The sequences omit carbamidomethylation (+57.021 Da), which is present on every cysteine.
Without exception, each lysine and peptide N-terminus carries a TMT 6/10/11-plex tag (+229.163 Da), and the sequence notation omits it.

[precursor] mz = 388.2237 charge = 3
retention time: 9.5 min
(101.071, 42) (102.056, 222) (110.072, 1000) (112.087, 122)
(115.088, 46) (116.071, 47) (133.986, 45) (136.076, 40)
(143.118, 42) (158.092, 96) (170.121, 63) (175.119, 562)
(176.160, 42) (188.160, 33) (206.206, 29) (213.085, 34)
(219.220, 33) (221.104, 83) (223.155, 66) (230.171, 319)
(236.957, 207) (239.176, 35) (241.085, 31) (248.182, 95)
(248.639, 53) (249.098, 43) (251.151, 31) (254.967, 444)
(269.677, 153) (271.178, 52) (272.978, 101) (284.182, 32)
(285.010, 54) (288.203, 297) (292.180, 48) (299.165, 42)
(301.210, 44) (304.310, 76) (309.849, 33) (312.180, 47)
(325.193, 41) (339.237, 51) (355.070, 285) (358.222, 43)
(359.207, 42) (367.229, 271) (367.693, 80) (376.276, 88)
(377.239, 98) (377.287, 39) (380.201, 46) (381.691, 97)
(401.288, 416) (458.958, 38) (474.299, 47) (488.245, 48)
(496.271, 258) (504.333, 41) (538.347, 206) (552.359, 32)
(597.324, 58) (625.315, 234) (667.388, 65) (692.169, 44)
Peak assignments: 175.119 (y1+), 288.203 (y2+), 401.288 (y3+), 538.347 (y4+), 269.677 (y4++), 667.388 (y5+), 367.229 (b1+), 496.271 (b2+), 248.639 (b2++), 625.315 (b3+), 381.691 (b4++), 158.092 (y1-NH3+), 271.178 (y2-NH3+), 325.193 (y5-H2O++), 339.237 (a1+), 597.324 (a3+), 223.155 (internal HI-CO), 251.151 (internal HI), 102.056 (Imm-E), 110.072 (Imm-H), 112.087 (Imm-R-NH3), 230.171 (cleaved tag)
Sequence: HQ(deam)EHILR [99%]
Modifications: deamidation on Q2
Elemental formula: C48[13C]4H84N15[15N]O14
Calculated monoisotopic mass: 1161.6457 Da
Precursor error: +3.0 ppm
Share of listed intensity explained: 62%
Bonds covered: 6 of 6
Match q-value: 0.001
Neutral mass: 1161.649 Da
Stretches of unproven order: none

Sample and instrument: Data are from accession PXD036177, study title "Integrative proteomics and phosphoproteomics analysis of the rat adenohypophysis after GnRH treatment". Organism of origin: Rattus norvegicus. Sample details: material: adenohypophysis; multiplexed conditions: negative control and GnRH (gonadorelin) treated. Digestion enzyme: trypsin. The instrument in this experiment was Q Exactive HF; ions were fragmented by HCD.